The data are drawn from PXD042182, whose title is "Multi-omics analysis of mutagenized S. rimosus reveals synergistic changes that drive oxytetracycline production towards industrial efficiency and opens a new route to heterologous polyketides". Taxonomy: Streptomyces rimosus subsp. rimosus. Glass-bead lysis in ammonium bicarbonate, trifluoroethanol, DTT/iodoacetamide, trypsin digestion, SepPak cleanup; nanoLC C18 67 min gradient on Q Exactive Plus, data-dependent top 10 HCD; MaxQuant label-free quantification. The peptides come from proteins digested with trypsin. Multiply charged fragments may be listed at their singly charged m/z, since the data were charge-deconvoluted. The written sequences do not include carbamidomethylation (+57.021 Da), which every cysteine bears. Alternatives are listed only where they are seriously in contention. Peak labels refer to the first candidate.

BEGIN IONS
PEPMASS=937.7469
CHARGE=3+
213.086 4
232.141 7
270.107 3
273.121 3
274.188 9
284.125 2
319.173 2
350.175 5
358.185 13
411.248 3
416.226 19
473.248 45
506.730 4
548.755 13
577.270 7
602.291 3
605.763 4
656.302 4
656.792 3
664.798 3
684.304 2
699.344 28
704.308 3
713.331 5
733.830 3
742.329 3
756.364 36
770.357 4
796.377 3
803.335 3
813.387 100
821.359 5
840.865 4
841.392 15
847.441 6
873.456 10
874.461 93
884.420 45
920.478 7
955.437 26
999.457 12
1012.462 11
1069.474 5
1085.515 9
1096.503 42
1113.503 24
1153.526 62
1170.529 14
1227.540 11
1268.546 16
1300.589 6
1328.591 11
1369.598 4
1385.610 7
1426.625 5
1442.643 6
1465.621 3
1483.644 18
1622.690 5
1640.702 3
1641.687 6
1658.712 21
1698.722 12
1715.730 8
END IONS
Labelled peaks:
y2 +GR 232.141
y3 +S 319.173
y4 +P 416.226
y5 +G 473.248
y6 +E 602.291
y7 +P 699.344
y7++ 350.175
y8 +G 756.364
y9 +G 813.387
y10 +A 884.420
y11 +D 999.457
y12 +P 1096.503
y12++ 548.755
y13 +G 1153.526
y13++ 577.270
y14 +D 1268.546
y15 +T 1369.598
y16 +G 1426.625
y17 +G 1483.644
y17++ 742.329
y19 +GT 1641.687
y19++ 821.359
y20 +G 1698.722
b4 358.185
b8 656.302
b9 +G 713.331
b10 +G 770.357
b11 +A 841.392
b12 +N 955.437
b13 +G 1012.462
b13++ 506.730
b14 +T 1113.503
b15 +G 1170.529
b16 +G 1227.540
b17 +T 1328.591
b17++ 664.798
b18 +G 1385.610
b19 +G 1442.643
b21 +TD 1658.712
b22 +G 1715.730
y17-H2O 1465.621
y20-H2O++ 840.865
y26-H2O++ 1069.474
b16-NH3++ 605.763
b18-H2O++ 684.304
b21-H2O 1640.702
a14 1085.515
int. PD 213.086
int. DGP 270.107
int. NGT 273.121
int. PDA 284.125
Candidates: {"GGSRPGGSGGANGTGGTGGTDGPDAGGPEGPSGR": "99%"}
Modified residues: none; Precursor mass error: -0.4 ppm; Bond coverage: 26 of 33; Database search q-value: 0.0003; Source protein: Peptidase M48 domain-containing protein (SRIMR7_27210, A0ABY3Z8P2); Taxon: Streptomyces rimosus